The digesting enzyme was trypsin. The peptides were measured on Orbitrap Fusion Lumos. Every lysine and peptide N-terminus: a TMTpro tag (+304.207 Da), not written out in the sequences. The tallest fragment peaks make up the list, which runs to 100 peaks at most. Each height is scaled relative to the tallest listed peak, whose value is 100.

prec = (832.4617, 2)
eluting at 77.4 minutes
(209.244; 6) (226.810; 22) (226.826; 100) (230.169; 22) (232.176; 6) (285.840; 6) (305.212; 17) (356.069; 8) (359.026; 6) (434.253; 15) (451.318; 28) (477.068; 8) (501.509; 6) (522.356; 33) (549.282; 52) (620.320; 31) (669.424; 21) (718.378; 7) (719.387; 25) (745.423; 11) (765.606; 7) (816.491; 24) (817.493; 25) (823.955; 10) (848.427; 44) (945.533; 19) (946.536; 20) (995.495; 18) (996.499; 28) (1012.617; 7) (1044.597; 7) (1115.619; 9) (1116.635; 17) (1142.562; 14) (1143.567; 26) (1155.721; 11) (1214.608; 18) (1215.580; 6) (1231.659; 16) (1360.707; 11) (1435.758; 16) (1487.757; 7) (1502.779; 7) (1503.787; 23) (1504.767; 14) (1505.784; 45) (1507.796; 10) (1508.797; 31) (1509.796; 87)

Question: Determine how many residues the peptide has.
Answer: Its length is 9 residues.

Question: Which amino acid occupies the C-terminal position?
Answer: K (lysine).

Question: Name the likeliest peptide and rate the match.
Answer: EDAVEFFAK, 99%

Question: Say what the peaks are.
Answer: {"intact tag": 305.212, "b1+": 434.253, "y1+": 451.318, "y2+": 522.356, "b2+": 549.282, "b3+": 620.320, "y3+": 669.424, "b4+": 719.387, "y4+": 816.491, "y4+ M+1": 817.493, "precursor-NH3++": 823.955, "b5+": 848.427, "y5+": 945.533, "y5+ M+1": 946.536, "b6+": 995.495, "y6+": 1044.597, "b7+": 1142.562}

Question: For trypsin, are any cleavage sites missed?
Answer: The peptide contains none.